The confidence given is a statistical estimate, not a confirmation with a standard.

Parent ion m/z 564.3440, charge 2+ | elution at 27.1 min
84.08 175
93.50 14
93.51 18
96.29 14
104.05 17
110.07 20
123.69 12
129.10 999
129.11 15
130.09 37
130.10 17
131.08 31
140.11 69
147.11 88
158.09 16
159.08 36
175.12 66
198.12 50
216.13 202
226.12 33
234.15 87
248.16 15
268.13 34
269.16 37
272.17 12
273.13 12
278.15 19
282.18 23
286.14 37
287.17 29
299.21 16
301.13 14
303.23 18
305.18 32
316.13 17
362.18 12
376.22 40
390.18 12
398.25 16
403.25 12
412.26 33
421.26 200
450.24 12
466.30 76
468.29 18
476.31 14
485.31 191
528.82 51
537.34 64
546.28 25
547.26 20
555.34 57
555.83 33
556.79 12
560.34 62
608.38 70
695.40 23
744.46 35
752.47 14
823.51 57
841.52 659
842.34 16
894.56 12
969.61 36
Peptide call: ASKPK(+56.03)K(+56.03)AASK, 0.90
Mods: propionylation on K5 and propionylation on K6 | Monoisotopic mass: 1126.6710 Da | Explained intensity: 83% | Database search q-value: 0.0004 | Taxon: Homo sapiens | Precursor neutral mass: 1126.673 Da | Order not fixed by the main ion series: none
Peak labels: 84.08 (K-NH3 immonium), 129.10 (y1-H2O), 130.09 (y1-NH3), 131.08 (a2), 147.11 (y1), 159.08 (b2), 216.13 (y2-H2O), 234.15 (y2), 269.16 (b3-H2O), 282.18 (internal PK(+56.03)), 287.17 (b3), 305.18 (y3), 376.22 (y4), 403.25 (b7-H2O^2), 412.26 (b7^2), 421.26 (y7^2), 466.30 (internal PK(+56.03)K(+56.03)), 476.31 (y8-H2O^2), 485.31 (y8^2), 528.82 (y9^2), 537.34 (internal PK(+56.03)K(+56.03)A), 555.34 (precursor-H2O^2), 555.83 (precursor-NH3^2), 560.34 (y5), 608.38 (internal PK(+56.03)K(+56.03)AA), 744.46 (y6), 752.47 (b6), 823.51 (b7), 841.52 (y7), 894.56 (b8), 969.61 (y8)

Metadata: Sample: Homo sapiens. The study asks how pediatric glioma histone H3.3 mutations (K27M, G34R, G34V) affect histone modifications alongside aberrant DNA repair. U2OS cells expressing SNAP-tagged wild-type or mutant H3.3 were extracted, and histone bands were profiled for post-translational modifications by label-free LC-MS/MS, with solvent blanks included. Sample details: strain: U2OS; material: cells (histone gel bands from total extract). Cleavage enzyme: trypsin. Fragmentation was carried out by HCD, with Q Exactive HF as the instrument.